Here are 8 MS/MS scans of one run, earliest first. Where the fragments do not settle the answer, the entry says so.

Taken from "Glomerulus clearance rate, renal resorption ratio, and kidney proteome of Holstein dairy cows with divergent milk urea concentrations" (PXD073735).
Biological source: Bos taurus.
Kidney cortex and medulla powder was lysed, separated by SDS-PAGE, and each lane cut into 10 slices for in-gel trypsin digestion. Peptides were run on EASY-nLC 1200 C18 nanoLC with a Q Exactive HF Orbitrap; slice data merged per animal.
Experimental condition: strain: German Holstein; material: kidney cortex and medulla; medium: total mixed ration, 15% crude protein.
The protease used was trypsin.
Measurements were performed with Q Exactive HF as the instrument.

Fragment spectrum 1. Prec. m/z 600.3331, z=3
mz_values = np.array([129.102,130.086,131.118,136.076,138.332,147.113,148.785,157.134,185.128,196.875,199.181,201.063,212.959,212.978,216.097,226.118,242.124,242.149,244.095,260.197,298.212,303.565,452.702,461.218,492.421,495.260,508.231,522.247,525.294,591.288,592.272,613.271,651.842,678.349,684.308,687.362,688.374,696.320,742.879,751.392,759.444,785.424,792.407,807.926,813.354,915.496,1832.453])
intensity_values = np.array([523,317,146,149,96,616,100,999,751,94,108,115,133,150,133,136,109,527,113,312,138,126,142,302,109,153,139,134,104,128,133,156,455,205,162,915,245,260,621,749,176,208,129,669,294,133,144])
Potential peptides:
- ALLQAGSSRPW[Oxidation]QEVLK: less likely, 35%
Neutral mass: 1797.977 Da
Matched peaks: 129.10 = y1-H2O | 130.09 = y1-NH3 | 147.11 = y1 | 157.13 = a2 | 185.13 = b2 | 216.10 = int. AGS | 242.15 = int. LQ | 260.20 = y2 | 298.21 = b3 | 651.84 = y11^2 | 687.36 = y12^2 | 742.88 = y13-NH3^2 | 751.39 = y13^2 | 807.93 = y14^2 | 915.50 = y7

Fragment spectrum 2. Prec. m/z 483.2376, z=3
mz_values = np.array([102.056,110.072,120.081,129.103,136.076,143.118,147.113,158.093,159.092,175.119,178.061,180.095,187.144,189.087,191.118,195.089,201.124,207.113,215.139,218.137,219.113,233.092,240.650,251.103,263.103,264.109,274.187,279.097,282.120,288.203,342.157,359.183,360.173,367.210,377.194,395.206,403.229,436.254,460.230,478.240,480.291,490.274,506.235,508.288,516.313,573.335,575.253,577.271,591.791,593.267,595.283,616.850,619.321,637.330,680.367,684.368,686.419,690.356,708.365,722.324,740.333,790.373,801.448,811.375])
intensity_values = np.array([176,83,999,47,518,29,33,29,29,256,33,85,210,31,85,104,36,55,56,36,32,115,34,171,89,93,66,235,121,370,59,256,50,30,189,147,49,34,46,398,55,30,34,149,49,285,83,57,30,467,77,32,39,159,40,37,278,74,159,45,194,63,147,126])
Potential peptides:
- GHSLIEAFDTW[Oxidation]R: more likely than not, 75%
Neutral mass: 1446.691 Da
Matched peaks: 102.06 = immonium E | 110.07 = immonium H | 120.08 = immonium F | 158.09 = y1-NH3 | 159.09 = immonium W | 175.12 = y1 | 191.12 = int. AF-CO | 195.09 = b2 | 201.12 = int. SL | 219.11 = int. AF | 263.10 = int. FD | 264.11 = b3-H2O | 282.12 = b3 | 359.18 = y2-H2O | 367.21 = a4 | 377.19 = y2 | 395.21 = b4 | 460.23 = y3-H2O | 478.24 = y3 | 480.29 = a5 | 490.27 = b5-H2O | 508.29 = b5 | 575.25 = y4-H2O | 593.27 = y4 | 619.32 = b6-H2O | 637.33 = b6 | 690.36 = b7-H2O | 708.37 = b7 | 722.32 = y5-H2O | 740.33 = y5 | 811.38 = y6

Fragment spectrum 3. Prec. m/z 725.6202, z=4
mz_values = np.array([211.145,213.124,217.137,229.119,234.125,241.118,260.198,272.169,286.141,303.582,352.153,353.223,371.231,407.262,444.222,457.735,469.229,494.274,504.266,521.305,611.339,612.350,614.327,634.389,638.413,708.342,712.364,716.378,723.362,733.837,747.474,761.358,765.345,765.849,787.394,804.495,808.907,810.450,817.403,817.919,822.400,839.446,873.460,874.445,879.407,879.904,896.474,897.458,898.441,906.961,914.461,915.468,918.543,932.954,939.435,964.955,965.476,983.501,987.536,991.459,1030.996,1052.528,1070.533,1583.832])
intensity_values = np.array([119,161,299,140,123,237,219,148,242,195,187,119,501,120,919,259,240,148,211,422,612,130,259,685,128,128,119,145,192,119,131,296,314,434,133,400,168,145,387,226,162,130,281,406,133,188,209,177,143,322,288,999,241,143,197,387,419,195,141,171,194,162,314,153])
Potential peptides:
- KIEPE[Methyl]LDGSSPVTSHDSSTNGLINFIK: highly likely, 85%
Calculated monoisotopic mass: 2898.4611 Da
Mass error: -3.2 ppm
Matched intensity: 52%
Protein match: Glucose-6-phosphate isomerase (GPI, Q3ZBD7)
Neutral mass: 2898.452 Da
Residues whose order the peaks leave open: K1-E3, P4-E5, L6-D7, P11-V12, T13-S14, H15-T19, I26-K27
Matched peaks: 213.12 = int. PE[Methyl]-CO | 229.12 = int. LD | 241.12 = int. PE[Methyl] | 260.20 = y2 | 286.14 = int. LDG | 353.22 = b3-H2O | 371.23 = b3 | 407.26 = y3 | 469.23 = int. PE[Methyl]LD | 521.31 = y4 | 611.34 = b5 | 634.39 = y5 | 723.36 = y13^2 | 747.47 = y6 | 787.39 = b15-H2O^2 | 804.50 = y7 | 808.91 = y15-NH3^2 | 817.40 = y15^2 | 839.45 = b7 | 896.47 = b8 | 906.96 = y17-NH3^2 | 915.47 = y17^2 | 918.54 = y8 | 965.48 = b9-H2O | 983.50 = b9 | 991.46 = b19^2 | 1031.00 = y20^2 | 1052.53 = b10-H2O | 1070.53 = b10

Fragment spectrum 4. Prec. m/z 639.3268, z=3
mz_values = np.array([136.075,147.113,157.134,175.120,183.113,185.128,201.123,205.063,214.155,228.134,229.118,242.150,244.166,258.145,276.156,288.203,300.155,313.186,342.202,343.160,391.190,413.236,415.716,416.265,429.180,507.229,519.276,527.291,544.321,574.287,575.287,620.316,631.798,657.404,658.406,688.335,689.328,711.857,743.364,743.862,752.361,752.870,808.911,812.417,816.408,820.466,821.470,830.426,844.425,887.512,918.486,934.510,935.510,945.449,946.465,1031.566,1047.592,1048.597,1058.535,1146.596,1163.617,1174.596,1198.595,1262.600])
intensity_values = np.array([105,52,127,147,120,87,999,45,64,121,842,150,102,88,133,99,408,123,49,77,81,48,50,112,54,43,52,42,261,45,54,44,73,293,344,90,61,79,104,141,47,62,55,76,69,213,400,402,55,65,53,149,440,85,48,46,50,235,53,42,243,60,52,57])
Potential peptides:
- DLAIQLGM[Oxidation]LDPAE[Methyl]KDEK: highly likely, 85%
Calculated monoisotopic mass: 1914.9608 Da
Mass error: -1.2 ppm
Matched intensity: 50%
Neutral mass: 1914.959 Da
Residues whose order the peaks leave open: D1-L2, G7-M8, P11-E13, K14-D15
Matched peaks: 147.11 = y1 | 157.13 = int. LA-CO | 185.13 = int. LA | 201.12 = a2 | 205.06 = int. GM[Oxidation] | 214.16 = int. IQ-CO | 229.12 = b2 | 242.15 = int. IQ | 258.15 = y2-H2O | 276.16 = y2 | 300.16 = b3 | 313.19 = int. AIQ | 413.24 = b4 | 415.72 = y7^2 | 519.28 = y4 | 631.80 = y11^2 | 688.34 = y12^2 | 743.36 = y13-H2O^2 | 743.86 = y13-NH3^2 | 752.36 = y13^2 | 808.91 = y14^2 | 812.42 = y7-H2O | 830.43 = y7 | 844.43 = y15^2 | 945.45 = y8 | 1058.54 = y9 | 1198.60 = y11-CH4SO | 1262.60 = y11

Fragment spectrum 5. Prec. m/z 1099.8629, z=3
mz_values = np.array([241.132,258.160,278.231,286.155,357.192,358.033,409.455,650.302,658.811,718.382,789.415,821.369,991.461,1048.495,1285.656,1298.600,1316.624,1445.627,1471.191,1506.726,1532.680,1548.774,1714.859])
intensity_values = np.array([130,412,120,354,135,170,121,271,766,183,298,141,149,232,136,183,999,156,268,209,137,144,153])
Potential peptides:
- WVAPFTSGDKIGC[Propionamide]FALSEPGNGSDAGAAATTAR picked at isotope +1: highly likely, 90%
Calculated monoisotopic mass: 3295.5568 Da
Matched intensity: 70%
Protein match: Short-chain specific acyl-CoA dehydrogenase, mitochondrial (ACADS, Q3ZBF6)
Neutral mass: 3296.567 Da (M+1 peak)
Residues whose order the peaks leave open: W1-V2, P4-L16, S17-E18, P19-N21, S23-D24, G26-R33
Matched peaks: 258.16 = a2 | 286.16 = b2 | 357.19 = b3 | 650.30 = y15-NH3^2 | 658.81 = y15^2 | 718.38 = y8 | 789.42 = y9 | 991.46 = y11 | 1048.50 = y12 | 1298.60 = y15-H2O | 1316.62 = y15 | 1532.68 = y17

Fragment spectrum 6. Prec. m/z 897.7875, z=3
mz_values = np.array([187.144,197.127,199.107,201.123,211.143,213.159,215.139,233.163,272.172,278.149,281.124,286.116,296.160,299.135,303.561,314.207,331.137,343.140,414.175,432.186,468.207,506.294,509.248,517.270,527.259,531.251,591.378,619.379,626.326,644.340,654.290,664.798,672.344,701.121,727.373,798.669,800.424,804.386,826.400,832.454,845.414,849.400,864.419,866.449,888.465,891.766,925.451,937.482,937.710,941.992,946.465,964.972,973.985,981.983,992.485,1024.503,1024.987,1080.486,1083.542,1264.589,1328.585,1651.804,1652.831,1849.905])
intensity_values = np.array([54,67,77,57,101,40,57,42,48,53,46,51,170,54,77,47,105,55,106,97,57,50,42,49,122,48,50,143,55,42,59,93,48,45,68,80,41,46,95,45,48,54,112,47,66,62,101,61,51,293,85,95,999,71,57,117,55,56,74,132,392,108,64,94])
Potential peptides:
- AGW[Oxidation]TIVTPPTPIIPDDHPLWM[Oxidation]SSK: about even, 40%
Neutral mass: 2690.341 Da
Matched peaks: 187.14 = int. TI-CO | 197.13 = int. TI-H2O | 199.11 = int. TP | 201.12 = int. VT | 211.14 = int. PI | 213.16 = int. IV | 215.14 = int. TI | 278.15 = int. TPP-H2O | 296.16 = int. TPP | 314.21 = int. TIV | 331.14 = b3 | 414.18 = b4-H2O | 432.19 = b4 | 468.21 = y4 | 506.29 = int. PPTPI | 527.26 = b5-H2O | 619.38 = int. PPTPII | 626.33 = b6-H2O | 644.34 = b6 | 654.29 = y5 | 664.80 = y11^2 | 727.37 = b7-H2O | 800.42 = y7-CH4SO | 826.40 = y14^2 | 864.42 = y7 | 891.77 = prec-H2O^3 | 925.45 = y16^2 | 937.48 = y8-CH4SO | 964.97 = y17-H2O^2 | 973.99 = y17^2 | 1024.50 = y18^2 | 1264.59 = y11-CH4SO | 1328.59 = y11 | 1651.80 = y14 | 1849.91 = y16

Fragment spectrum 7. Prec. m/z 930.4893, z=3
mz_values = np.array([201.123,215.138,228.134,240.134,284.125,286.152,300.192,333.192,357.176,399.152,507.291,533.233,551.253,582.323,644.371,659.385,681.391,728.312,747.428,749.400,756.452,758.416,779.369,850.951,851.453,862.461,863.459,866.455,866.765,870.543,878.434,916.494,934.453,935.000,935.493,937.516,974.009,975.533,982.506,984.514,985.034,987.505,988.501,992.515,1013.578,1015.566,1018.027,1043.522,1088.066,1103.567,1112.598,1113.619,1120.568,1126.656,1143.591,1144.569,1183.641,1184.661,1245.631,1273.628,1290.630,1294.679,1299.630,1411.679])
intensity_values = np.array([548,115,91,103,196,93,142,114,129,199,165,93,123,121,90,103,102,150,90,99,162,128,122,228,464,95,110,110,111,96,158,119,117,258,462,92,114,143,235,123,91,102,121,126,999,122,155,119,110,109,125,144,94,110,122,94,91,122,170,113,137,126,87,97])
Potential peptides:
- SIVWQEVYDDEGKLLPGTVVQVWK picked at isotope +1: highly likely, 85%
Calculated monoisotopic mass: 2787.4483 Da
Matched intensity: 31%
Protein match: Beta-hexosaminidase (HEXB, H7BWW2)
Neutral mass: 2788.446 Da (M+1 peak)
Residues whose order the peaks leave open: S1-I2, W4-Q5, E6-V7, Y8-L14, P16-V19, V20-V22, W23-K24
Matched peaks: 201.12 = b2 | 300.19 = b3 | 333.19 = y2 | 357.18 = int. QEV | 507.29 = y9^2 | 582.32 = int. PGTVVQ | 659.39 = y5 | 974.01 = y17^2 | 987.51 = b8-H2O | 988.50 = b8-H2O isotope | 1013.58 = y9 | 1088.07 = y19^2 | 1126.66 = y10 | 1143.59 = y20-NH3^2 | 1294.68 = y22^2

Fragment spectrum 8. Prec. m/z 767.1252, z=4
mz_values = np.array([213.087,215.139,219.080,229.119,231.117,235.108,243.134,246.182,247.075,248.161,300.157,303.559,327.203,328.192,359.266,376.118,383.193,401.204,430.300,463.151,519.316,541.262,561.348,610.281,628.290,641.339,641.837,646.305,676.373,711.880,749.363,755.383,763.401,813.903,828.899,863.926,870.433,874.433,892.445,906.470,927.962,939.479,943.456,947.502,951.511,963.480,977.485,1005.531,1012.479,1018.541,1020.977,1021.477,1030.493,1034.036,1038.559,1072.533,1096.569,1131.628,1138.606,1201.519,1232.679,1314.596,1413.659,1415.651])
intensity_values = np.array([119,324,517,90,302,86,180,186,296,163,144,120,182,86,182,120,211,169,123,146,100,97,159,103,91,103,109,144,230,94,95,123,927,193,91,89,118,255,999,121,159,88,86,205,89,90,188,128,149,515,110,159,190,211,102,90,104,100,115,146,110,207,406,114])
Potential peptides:
- DMESPTKPDEALVKDVESSIESDMALVK picked at isotope +2: almost certain, 99%
Calculated monoisotopic mass: 3062.4675 Da
Matched intensity: 54%
Protein match: Microtubule-associated protein 4 (MAP4, P36225)
Neutral mass: 3064.472 Da (M+2 peak)
Residues whose order the peaks leave open: D1-M2, P5-A11, K14-D15, V16-S19, V27-K28
Matched peaks: 213.09 = int. PD | 215.14 = int. IE-CO | 219.08 = a2 | 229.12 = int. VE | 243.13 = int. IE | 246.18 = y2 | 247.08 = b2 | 327.20 = int. PTK | 359.27 = y3 | 376.12 = b3 | 430.30 = y4 | 463.15 = b4 | 561.35 = y5 | 646.31 = y12-NH3^2 | 676.37 = y6 | 763.40 = y7 | 828.90 = b15^2 | 874.43 = y8-H2O | 892.45 = y8 | 1005.53 = y9 | 1020.98 = b19-H2O^2 | 1021.48 = b19-NH3^2 | 1201.52 = b11 | 1314.60 = b12 | 1413.66 = b13